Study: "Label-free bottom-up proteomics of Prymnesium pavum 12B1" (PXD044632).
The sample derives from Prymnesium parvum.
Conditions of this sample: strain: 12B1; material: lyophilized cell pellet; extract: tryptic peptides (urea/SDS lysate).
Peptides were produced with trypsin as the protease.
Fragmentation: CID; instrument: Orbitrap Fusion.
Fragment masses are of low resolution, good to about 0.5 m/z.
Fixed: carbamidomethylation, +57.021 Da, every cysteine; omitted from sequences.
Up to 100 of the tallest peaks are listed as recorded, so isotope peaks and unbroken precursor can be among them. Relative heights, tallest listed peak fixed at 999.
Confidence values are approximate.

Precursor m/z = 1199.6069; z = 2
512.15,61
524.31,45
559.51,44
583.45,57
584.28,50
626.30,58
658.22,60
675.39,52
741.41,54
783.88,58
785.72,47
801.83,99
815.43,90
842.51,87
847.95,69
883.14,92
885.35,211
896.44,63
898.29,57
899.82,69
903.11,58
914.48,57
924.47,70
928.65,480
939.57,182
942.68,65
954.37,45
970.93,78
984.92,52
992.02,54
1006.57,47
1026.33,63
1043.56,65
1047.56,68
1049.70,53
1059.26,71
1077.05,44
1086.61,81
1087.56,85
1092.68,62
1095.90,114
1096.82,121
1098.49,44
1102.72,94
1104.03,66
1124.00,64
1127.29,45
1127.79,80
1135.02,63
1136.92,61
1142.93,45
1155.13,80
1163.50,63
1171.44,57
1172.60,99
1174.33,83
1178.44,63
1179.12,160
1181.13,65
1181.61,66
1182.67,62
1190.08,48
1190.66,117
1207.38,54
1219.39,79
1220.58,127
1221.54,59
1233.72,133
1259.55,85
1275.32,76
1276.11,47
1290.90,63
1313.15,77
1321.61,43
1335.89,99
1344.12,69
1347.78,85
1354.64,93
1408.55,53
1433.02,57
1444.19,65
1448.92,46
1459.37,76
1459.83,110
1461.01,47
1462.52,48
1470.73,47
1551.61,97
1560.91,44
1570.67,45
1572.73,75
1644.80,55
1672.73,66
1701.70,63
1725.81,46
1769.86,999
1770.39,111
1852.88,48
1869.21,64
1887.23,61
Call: ETAVEVPNVTWEDIGGLEGVKR
Assignment confidence: 0.90
Mods: none | Formula: C105H168N28O36 | Share of listed intensity explained: 30% | Bond coverage: 6 of 21 | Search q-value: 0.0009 | Source protein: Cell division cycle protein 48 (AB1Y20_016926, A0AB34ICJ4) | Protein's organism: Prymnesium parvum | Observed mass: 2397.199 Da | Residues the ladder does not order: E1-V6, P7-V9, T10-W11, G15-R22
Peak assignments: y16 1769.86 | y9 928.65 | y16(2+) 885.35 | b9 939.57 | p-18(2+) 1190.66 | y13 1459.83 | y11 1172.60 | y8 815.43 | y10 1043.56 | y7-17 741.41 | y13 isotope 1461.01 | b13 1470.73